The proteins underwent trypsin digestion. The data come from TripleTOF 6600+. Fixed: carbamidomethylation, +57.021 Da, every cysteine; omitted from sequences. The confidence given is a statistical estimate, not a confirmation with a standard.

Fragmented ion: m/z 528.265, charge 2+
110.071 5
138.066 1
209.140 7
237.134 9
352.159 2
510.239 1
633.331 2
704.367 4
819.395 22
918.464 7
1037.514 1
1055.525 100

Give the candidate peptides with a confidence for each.
HVDASGSINR (99%)

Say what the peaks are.
633.33  y(6)
704.37  y(7)
819.40  y(8)
918.46  y(9)
237.13  b(2)
352.16  b(3)
209.14  a(2)
1055.53  prec
110.07  imm(H)